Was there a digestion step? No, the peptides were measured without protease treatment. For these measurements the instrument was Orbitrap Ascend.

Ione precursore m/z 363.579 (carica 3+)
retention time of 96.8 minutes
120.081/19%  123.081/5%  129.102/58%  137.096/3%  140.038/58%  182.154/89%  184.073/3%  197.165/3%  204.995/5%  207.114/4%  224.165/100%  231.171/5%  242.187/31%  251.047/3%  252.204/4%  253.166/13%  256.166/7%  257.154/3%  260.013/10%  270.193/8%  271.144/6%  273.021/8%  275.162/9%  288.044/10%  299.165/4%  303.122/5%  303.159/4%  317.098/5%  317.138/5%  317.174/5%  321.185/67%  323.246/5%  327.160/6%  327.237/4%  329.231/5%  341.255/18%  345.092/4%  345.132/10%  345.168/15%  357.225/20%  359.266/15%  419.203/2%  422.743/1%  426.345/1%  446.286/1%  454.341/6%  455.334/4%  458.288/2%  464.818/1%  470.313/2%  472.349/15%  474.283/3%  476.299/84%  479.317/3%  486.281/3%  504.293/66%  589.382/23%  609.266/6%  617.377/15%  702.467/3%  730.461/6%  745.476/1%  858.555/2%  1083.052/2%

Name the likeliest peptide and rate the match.
IRSFLLKVL
Confidence: almost certain, 99%

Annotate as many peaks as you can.
F immonium: 120.081
y2: 231.171
b2-NH3: 253.166
b2: 270.193
a3: 329.231
y3-H2O: 341.255
b3: 357.225
y3: 359.266
y4-H2O: 454.341
b8-H2O++: 470.313
y4: 472.349
a4: 476.299
b8++: 479.317
b4-H2O: 486.281
b4: 504.293
a5: 589.382
b5: 617.377
a6: 702.467
b6: 730.461
b7: 858.555

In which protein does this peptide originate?
Patatin-like phospholipase domain-containing protein 2 (PNPLA2, Q96AD5), residues 94 to 102.

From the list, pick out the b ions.
b2, b3, b4, b5, b6, b7 and b8.

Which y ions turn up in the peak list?
y2, y3 and y4.